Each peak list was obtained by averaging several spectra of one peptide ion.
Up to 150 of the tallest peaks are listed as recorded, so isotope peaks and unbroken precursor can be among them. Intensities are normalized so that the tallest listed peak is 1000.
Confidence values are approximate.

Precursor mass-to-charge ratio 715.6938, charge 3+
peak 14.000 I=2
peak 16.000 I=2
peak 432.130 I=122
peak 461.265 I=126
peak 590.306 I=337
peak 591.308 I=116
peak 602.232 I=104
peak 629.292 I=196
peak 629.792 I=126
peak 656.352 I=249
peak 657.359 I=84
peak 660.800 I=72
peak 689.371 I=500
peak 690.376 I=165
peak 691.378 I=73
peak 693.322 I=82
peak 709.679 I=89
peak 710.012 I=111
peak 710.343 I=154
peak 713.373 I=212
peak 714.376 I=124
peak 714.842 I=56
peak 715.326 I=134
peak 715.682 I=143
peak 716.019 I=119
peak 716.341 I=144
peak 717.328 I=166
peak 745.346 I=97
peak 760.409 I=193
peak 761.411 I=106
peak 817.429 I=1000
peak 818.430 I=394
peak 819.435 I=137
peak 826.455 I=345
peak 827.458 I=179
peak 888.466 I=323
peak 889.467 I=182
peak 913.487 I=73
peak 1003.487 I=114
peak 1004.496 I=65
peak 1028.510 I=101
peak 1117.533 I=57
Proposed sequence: VDKAEIGISDNDAGAVESVQK, probability 0.99
Chemical formula: C89H149N25O36; Backbone bonds with an ion: 12 of 20; Residues whose order the peaks leave open: V1-I6, S18-K21
Matched peaks:
SDND internal 432.130
y4 461.265
y5 590.306
y5 M+1 591.308
b12++ 629.292
b12++ M+1 629.792
b6 656.352
b6 M+1 657.359
y6 689.371
y6 M+1 690.376
y6 M+2 691.378
b14++ 693.322
prec-H2O+++ 709.679
prec-H2O+++ M+1 710.012
prec-H2O+++ M+2 710.343
b7 713.373
b7 M+1 714.376
prec+++ 715.682
prec+++ M+1 716.019
prec+++ M+2 716.341
y15++ 745.346
y7 760.409
y7 M+1 761.411
y8 817.429
y8 M+1 818.430
y8 M+2 819.435
b8 826.455
b8 M+1 827.458
y9 888.466
y9 M+1 889.467
b9 913.487
y10 1003.487
y10 M+1 1004.496
b10 1028.510
y11 1117.533

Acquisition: Organism: Zea mays. Fragmentation type: CID.